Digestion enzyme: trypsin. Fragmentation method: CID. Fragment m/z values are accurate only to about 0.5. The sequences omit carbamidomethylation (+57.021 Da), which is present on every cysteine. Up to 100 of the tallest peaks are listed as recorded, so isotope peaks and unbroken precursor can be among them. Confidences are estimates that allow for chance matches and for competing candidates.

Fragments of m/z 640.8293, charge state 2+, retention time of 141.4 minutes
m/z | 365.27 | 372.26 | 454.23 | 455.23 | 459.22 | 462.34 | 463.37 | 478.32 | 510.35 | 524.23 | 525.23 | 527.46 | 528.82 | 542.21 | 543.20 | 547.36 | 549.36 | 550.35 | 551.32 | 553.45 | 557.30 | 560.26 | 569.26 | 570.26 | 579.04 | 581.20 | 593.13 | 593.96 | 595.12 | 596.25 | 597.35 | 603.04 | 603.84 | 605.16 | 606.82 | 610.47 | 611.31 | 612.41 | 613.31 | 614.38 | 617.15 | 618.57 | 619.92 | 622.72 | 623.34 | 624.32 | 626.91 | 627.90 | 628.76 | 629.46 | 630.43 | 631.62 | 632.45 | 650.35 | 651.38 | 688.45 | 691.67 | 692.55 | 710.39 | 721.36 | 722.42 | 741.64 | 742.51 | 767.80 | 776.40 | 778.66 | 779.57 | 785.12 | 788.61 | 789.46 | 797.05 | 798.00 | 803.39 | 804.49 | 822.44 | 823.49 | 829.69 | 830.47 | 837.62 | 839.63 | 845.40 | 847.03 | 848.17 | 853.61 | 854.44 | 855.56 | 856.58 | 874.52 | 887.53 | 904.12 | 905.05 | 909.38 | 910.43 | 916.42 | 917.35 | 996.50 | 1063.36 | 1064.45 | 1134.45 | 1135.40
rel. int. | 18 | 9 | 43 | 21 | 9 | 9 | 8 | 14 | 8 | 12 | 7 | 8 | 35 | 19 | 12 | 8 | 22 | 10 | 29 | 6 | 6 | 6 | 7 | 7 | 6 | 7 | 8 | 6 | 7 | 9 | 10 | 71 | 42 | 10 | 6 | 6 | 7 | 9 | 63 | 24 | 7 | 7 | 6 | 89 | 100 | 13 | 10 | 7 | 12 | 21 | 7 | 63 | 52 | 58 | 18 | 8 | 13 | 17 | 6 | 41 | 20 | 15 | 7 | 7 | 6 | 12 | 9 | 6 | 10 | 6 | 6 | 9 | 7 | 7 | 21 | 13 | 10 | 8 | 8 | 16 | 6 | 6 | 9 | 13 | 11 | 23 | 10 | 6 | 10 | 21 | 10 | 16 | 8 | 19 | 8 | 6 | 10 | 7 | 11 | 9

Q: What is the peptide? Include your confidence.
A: (-17.03)-QIFSTAGDIFAK
Reliability: almost certain
Other possibilities: nothing close

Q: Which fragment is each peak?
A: y3 (365.27), b3 (372.26), b4 (459.22), y4 (478.32), y10++ (528.82), b5-H2O (542.21), b5 (560.26), b6-H2O (613.31), b6-H2O isotope (614.38), parent-H2O++ (631.62), y6 (650.35), y6 isotope (651.38), b7 (688.45), y7 (721.36), y7 isotope (722.42), b8 (803.39), y8-H2O (804.49), y8 (822.44), y8 isotope (823.49), y9 (909.38), y9 isotope (910.43), b9 (916.42), b9 isotope (917.35), b11 (1134.45), b11 isotope (1135.40)